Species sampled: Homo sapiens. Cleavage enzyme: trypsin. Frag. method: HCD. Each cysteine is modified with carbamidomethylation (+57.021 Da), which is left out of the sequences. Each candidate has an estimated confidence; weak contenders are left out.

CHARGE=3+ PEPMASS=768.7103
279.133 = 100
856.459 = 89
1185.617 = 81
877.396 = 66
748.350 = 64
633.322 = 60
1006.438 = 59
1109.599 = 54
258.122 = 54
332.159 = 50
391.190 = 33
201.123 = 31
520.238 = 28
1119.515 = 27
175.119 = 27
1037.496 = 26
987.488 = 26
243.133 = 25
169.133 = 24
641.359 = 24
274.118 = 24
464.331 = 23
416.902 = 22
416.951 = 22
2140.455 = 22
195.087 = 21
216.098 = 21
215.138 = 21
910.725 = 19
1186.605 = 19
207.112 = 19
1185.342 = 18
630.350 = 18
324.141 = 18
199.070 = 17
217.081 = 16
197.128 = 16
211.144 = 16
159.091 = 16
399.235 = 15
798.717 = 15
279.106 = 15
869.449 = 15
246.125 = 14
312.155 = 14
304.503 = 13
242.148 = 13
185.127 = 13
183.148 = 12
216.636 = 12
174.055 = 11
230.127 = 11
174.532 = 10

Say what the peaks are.
175.119  y1 +R
391.190  y3 +SE
520.238  y4 +E
633.322  y5 +L
748.350  y6 +D
877.396  y7 +E
1006.438  y8 +Q[+0.9840]
1119.515  y9 +L
399.235  b3 +IRE
641.359  b5 +LE
856.459  b7 +SQ
1185.617  b10 +ISE

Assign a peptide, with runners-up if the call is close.
IRELESQISELQ[+0.9840]EDLESER
Conf.: 99%

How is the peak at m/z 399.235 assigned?
m/z 399.235, ion b3, the first 3 residues (IRE), charge 1+.

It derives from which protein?
Myosin-9 (MYH9, P35579), residues 1106 to 1124.

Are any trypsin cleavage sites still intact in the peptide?
Number missed: 1, directly after R2.

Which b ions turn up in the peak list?
b3, b5, b7 and b10.